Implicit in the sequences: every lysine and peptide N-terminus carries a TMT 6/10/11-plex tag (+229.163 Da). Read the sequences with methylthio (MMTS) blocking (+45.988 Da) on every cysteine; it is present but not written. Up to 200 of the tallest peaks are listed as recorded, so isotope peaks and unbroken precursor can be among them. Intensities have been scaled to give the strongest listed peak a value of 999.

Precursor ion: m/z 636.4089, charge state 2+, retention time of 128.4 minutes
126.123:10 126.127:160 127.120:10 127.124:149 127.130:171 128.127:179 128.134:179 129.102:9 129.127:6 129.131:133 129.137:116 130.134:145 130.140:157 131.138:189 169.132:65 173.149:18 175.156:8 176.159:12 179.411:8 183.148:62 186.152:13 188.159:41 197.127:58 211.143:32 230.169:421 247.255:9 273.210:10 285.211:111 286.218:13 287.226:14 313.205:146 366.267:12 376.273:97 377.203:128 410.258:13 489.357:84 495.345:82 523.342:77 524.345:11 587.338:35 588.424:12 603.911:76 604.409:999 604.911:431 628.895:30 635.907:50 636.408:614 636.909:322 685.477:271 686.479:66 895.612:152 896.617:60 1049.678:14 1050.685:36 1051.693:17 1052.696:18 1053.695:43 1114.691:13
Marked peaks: 126.12 is tag reporter | 126.13 is tag reporter | 127.12 is tag reporter | 127.12 is tag reporter | 127.13 is tag reporter | 128.13 is tag reporter | 128.13 is tag reporter | 129.13 is tag reporter | 129.13 is tag reporter | 129.14 is tag reporter | 130.13 is tag reporter | 130.14 is tag reporter | 131.14 is tag reporter | 230.17 is tag ion | 376.27 is y1+ | 377.20 is b1+ | 410.26 is b2-CH4SO+ | 489.36 is y2+ | 523.34 is b3-CH4SO+ | 524.35 is b3-CH4SO+ isotope | 587.34 is b3+ | 588.42 is y3+ | 604.41 is parent-CH4SO++ | 604.91 is parent-CH4SO++ isotope | 636.41 is parent++ | 636.91 is parent++ isotope | 685.48 is y4+ | 686.48 is y4+ isotope | 895.61 is y6+ | 896.62 is y6+ isotope
Plausible peptides: {"M(ox)PIPVIK": "99%"}
PTMs: oxidation on M1
Chemical formula: C54[13C]8H108N10[15N]2O13S
Calculated monoisotopic mass: 1270.8089 Da
Cleavages seen: 5 of 6
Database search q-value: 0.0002
Source protein: Fumarate hydratase, mitochondrial (Fh, P14408)
Residues: 85-91
Observed mass: 1270.803 Da

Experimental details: Species listed for the study: Mus musculus and Rattus norvegicus. Proteins were subjected to digestion with trypsin. The data come from Q Exactive HF.